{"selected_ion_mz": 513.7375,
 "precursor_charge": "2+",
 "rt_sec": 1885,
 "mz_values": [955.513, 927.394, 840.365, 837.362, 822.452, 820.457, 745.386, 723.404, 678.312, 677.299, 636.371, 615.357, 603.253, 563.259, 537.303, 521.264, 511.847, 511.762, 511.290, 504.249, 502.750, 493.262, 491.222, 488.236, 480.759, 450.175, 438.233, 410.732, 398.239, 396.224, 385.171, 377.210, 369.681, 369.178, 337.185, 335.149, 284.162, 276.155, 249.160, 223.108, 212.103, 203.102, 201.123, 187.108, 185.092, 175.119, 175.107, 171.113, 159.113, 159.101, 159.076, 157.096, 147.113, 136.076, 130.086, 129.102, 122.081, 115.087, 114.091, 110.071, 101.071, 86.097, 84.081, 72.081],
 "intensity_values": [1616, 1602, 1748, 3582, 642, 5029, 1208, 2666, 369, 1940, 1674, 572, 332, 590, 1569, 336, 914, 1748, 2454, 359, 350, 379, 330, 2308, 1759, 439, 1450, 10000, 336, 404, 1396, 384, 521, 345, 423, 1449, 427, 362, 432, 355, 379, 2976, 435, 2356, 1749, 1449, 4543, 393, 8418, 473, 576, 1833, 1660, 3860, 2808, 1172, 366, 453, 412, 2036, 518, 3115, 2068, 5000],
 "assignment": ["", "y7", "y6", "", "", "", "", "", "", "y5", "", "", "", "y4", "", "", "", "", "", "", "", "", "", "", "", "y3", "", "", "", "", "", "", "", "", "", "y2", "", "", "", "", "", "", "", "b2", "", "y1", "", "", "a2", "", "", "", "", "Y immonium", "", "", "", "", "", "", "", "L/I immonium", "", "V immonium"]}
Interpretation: VSYNLDC[Carbamidomethyl]R (0.99)
Modified residues: carbamidomethylation on C7; Molecular formula: C42H67N13O15S; Calculated mass: 1025.4600 Da; Precursor mass error: +0.4 ppm; From protein: NAD(P)H-quinone oxidoreductase subunit M (ndhM, P74338); Location: 90-97

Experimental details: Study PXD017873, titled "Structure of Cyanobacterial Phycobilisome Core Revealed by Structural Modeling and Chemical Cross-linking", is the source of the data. Species: Synechocystis sp. PCC 6803 substr. GT-S. Recorded for this sample: treatment: BS3 chemical cross-linking. Digestion protease: trypsin. What were the spectra measured on? Q Exactive HF.